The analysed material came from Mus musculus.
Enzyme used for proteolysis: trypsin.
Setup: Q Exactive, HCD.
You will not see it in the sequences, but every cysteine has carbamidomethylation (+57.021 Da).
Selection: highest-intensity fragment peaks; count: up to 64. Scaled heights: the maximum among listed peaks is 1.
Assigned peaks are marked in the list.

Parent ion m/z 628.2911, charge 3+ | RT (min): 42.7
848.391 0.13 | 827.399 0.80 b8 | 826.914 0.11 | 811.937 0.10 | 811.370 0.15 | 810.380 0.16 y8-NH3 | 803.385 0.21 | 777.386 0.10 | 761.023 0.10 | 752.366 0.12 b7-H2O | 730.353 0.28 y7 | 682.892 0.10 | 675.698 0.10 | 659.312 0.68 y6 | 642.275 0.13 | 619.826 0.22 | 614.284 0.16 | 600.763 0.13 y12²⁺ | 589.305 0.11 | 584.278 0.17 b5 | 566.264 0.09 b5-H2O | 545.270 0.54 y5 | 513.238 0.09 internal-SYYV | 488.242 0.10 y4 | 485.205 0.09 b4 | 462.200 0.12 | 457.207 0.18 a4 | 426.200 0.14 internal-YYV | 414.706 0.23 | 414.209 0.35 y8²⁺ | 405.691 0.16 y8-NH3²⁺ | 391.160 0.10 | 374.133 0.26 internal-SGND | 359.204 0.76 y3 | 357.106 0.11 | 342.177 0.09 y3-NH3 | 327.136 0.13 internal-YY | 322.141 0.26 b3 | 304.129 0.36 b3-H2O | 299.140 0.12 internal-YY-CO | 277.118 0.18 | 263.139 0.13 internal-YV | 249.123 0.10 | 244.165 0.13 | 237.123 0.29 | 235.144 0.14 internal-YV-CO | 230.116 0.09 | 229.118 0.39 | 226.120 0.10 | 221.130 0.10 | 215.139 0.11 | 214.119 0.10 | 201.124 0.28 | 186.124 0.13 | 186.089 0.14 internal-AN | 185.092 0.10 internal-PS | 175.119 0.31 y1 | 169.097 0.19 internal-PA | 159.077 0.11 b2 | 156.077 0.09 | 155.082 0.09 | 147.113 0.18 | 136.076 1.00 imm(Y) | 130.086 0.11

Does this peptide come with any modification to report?
No, none.

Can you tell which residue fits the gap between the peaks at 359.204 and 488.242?
The gap comes to 129.038. The residue that fits is glutamate (E), residue mass 129.043.

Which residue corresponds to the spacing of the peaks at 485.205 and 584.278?
The residue mass of valine (V) is 99.068, which matches the gap of 99.073.

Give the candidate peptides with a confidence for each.
ASYYVVSGNDPANGEPSR [confident]

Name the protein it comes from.
Microtubule-associated protein 1A (Map1a, Q9QYR6), residues 2690 to 2707.

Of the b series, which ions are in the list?
b2, b3, b4, b5 and b8.

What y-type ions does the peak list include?
y1, y3, y4, y5, y6, y7, y8 and y12.